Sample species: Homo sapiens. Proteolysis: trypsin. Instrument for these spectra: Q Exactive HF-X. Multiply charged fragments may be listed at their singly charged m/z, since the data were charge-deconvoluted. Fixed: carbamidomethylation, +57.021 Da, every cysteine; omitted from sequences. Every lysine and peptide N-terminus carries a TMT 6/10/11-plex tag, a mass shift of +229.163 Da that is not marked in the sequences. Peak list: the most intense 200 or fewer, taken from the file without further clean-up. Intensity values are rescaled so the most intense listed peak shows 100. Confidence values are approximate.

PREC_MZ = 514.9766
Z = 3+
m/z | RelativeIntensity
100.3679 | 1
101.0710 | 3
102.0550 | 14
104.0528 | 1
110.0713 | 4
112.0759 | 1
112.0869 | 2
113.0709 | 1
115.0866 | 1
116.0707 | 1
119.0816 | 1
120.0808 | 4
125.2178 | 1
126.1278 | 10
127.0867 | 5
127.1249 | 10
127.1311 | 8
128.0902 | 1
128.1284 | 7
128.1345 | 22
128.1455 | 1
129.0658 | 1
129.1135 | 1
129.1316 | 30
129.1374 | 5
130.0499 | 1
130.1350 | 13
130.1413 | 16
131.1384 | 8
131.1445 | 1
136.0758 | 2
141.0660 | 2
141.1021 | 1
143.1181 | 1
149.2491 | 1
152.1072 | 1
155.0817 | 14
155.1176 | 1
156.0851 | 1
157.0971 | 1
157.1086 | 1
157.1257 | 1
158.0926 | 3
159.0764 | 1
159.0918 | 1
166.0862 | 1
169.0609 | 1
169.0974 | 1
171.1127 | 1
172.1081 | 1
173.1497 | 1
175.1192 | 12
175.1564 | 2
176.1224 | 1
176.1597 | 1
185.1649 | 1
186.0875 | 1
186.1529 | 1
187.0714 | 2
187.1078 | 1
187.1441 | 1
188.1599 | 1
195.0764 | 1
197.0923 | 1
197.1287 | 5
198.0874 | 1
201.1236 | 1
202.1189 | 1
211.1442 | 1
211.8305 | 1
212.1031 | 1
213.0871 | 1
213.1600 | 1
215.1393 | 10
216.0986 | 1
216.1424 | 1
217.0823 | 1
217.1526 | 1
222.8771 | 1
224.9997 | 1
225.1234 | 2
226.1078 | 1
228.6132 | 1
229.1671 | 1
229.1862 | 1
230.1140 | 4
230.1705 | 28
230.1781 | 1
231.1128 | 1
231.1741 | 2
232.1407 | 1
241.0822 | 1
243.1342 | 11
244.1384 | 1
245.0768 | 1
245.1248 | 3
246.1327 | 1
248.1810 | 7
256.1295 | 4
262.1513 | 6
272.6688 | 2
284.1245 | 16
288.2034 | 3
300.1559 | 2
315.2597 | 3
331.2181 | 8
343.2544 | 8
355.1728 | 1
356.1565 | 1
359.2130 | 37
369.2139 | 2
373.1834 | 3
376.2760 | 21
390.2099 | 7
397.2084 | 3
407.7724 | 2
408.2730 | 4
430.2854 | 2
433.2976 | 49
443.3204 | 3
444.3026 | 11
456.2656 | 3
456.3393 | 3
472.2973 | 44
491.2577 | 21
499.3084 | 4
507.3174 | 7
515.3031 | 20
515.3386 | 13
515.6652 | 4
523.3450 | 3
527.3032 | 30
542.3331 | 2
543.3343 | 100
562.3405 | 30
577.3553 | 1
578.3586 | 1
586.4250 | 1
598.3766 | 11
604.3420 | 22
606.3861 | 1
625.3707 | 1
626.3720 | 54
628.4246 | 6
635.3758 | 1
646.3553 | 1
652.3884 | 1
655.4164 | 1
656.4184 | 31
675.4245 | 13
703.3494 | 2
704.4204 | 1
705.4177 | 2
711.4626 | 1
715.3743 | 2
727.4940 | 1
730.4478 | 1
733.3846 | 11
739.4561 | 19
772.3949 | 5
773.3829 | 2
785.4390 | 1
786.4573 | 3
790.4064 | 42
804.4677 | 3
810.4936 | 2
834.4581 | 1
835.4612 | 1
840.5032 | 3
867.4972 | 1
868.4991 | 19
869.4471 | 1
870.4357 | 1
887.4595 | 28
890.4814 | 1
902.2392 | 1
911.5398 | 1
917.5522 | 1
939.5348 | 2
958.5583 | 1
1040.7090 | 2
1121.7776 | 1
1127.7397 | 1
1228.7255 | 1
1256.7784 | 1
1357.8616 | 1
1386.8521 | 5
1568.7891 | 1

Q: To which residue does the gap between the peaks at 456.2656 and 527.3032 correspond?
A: Peak-to-peak difference 71.0376; matches alanine (A), residue mass 71.0371.

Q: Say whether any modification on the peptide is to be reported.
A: No, none to report.

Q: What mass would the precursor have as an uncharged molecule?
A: 1541.908 Da, from (m/z − 1.00728) × 3.

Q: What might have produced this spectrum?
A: EPAVLELEGK 99%

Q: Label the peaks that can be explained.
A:
- y1, 376.2760
- y2, 433.2976
- y2++, 217.1526
- y3, 562.3405
- y4, 675.4245
- y5, 804.4677
- y6, 917.5522
- b1, 359.2130
- b2, 456.2656
- b3, 527.3032
- b4, 626.3720
- b5, 739.4561
- b6, 868.4991
- y3-H2O++, 272.6688
- y5-H2O, 786.4573
- a1, 331.2181
- a3, 499.3084
- a4, 598.3766
- a5, 711.4626
- a6, 840.5032
- LEG internal, 300.1559
- immonium E, 102.0550
- cleaved tag, 230.1705
- tag reporter, 126.1278
- tag reporter, 127.1249
- tag reporter, 127.1311
- tag reporter, 128.1284
- tag reporter, 128.1345
- tag reporter, 129.1316
- tag reporter, 129.1374
- tag reporter, 130.1350
- tag reporter, 130.1413
- tag reporter, 131.1384
- tag reporter, 131.1445
- cleaved tag M+1, 231.1741

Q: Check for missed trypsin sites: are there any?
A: The peptide contains none.